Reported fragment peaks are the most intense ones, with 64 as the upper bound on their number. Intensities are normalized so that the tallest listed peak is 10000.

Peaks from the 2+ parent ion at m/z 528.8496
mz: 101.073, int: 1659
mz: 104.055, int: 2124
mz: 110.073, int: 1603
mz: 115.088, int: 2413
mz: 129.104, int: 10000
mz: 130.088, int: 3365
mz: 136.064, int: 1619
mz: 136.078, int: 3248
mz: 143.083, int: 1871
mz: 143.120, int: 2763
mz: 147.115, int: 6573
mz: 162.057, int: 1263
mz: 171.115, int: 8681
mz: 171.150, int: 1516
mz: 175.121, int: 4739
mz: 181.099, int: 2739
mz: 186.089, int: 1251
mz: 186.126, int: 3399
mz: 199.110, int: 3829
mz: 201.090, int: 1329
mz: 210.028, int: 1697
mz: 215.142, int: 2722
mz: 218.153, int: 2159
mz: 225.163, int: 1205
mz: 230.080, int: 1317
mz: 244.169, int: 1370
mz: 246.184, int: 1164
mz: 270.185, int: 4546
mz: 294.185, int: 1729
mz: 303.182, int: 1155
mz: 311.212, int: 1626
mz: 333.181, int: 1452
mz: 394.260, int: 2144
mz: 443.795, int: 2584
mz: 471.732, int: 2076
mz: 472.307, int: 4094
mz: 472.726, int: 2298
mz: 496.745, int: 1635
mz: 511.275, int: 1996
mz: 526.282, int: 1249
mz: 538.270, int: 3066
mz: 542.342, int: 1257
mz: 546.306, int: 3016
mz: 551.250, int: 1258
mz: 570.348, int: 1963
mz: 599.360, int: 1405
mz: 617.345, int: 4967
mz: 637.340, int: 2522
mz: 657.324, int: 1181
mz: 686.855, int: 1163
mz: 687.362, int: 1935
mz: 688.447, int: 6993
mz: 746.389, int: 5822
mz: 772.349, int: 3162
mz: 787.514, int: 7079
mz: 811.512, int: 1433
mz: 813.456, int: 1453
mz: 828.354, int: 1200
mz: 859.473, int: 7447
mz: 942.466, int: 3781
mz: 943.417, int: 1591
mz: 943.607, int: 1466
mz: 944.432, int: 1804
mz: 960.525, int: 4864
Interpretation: LGVVSK(cam)AVVK (more likely than not)
Peak assignments: 129.104: y1-H2O+ | 130.088: y1-NH3+ | 143.120: a2+ | 147.115: y1+ | 171.115: b2+ | 246.184: y2+ | 270.185: b3+ | 394.260: y7++ | 443.795: y8++ | 472.307: y9++ | 688.447: y6+ | 787.514: y7+ | 811.512: b8+ | 943.607: y9+

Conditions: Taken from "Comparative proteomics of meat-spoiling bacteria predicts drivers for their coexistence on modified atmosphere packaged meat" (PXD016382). Experimental condition: material: bacterial cells; medium: meat simulation medium; time: exponential growth phase. For digestion, trypsin was used. Precursors were fragmented using HCD; instrument: Q Exactive HF-X.